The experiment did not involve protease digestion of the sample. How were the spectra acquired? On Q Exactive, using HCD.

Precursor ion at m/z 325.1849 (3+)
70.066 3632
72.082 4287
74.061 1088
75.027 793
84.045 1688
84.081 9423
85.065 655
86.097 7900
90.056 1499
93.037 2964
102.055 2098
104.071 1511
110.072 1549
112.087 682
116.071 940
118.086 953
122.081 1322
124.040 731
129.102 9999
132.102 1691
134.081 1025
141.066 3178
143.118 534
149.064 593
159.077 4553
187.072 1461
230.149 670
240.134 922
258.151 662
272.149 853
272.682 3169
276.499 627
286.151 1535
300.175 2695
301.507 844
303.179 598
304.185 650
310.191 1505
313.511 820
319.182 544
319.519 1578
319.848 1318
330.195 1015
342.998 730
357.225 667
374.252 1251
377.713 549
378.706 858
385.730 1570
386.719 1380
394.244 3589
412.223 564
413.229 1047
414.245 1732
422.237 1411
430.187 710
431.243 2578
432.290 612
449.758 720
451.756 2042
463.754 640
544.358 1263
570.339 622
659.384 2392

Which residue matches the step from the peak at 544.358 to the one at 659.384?
Peak-to-peak difference 115.026; matches aspartate (D), residue mass 115.027.

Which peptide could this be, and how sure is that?
GEKDGIRKA (prob. 99%)

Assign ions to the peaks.
84.081 → Imm-K-NH3
86.097 → Imm-L/I
159.077 → a2
394.244 → y7^2+
272.682 → y5^2+
659.384 → y6
102.055 → Imm-E
84.045 → Imm-E-H2O
385.730 → y7-NH3^2+
90.056 → y1
187.072 → b2
544.358 → y5
374.252 → y3
330.195 → y6^2+
378.706 → b7^2+
449.758 → y8-H2O^2+
112.087 → Imm-R-NH3
357.225 → y3-NH3
319.182 → parent-H2O^3+

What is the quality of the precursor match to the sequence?
m/z (calc) = 325.1857; error = -2.4 ppm.